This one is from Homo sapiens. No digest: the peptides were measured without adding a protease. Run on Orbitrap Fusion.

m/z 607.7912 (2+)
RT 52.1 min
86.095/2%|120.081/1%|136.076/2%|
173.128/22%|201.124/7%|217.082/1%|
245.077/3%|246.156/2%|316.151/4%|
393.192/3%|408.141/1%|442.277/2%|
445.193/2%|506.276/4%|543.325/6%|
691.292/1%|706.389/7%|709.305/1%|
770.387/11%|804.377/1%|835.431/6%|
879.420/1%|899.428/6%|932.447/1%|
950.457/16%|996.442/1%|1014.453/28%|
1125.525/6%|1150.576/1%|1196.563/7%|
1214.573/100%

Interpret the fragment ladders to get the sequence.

The precursor is at m/z 607.7912, its charge is 2+, and its neutral mass is 1213.568 Da.

y ions read from the C-terminal end; the starting point is water plus a proton (19.018):
y2 246.156: +227.138 = perhaps A + R, or L/I + N, or Q + V (order unknown)
y3 393.192: +147.036 = M(+15.99)
y4 506.276: +113.084 = L/I
y6 770.387: +264.111 = perhaps T + Y (order unknown)
y7 899.428: +129.041 = E
y8 1014.453: +115.025 = D
Delta (MH+ - last y): 200.12 = perhaps L/I + S, or T + V (order unknown)

The b ions, taken from the N-terminus, build up from a proton (1.007):
b2 201.124: +200.117 = perhaps L/I + S, or T + V (order unknown)
b3 316.151: +115.027 = D
b4 445.193: +129.042 = E
b6 709.305: +264.112 = perhaps T + Y (order unknown)
b? 1125.525: +416.220 = residues not identified by this step
How far from the last b ion to MH+ minus water? 71.04 = A

Joining the ladders at b 1125.525 and y 246.156: 156.10 = R

Sequence with mass gaps: [200.117]DE[264.112]LM[Oxidation]RA. Each L may be isoleucine.

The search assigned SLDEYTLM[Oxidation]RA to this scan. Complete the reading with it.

200.117 = SL (calculated 200.116)
264.112 = YT (calculated 264.111)
Calculated mass 1213.565 Da; observed 1213.568 Da.

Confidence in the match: 0.99
Assigned peaks: 86.095 = immonium L/I | 136.076 = immonium Y | 173.128 = a2 | 201.124 = b2 | 217.082 = int. DE-CO | 245.077 = int. DE | 246.156 = y2 | 316.151 = b3 | 393.192 = y3 | 408.141 = int. DEY | 442.277 = y4-CH4SO | 445.193 = b4 | 506.276 = y4 | 543.325 = y5-CH4SO | 691.292 = b6-H2O | 706.389 = y6-CH4SO | 709.305 = b6 | 770.387 = y6 | 804.377 = b7-H2O | 835.431 = y7-CH4SO | 899.428 = y7 | 950.457 = y8-CH4SO | 996.442 = y8-H2O | 1014.453 = y8 | 1125.525 = b9 | 1214.573 = precursor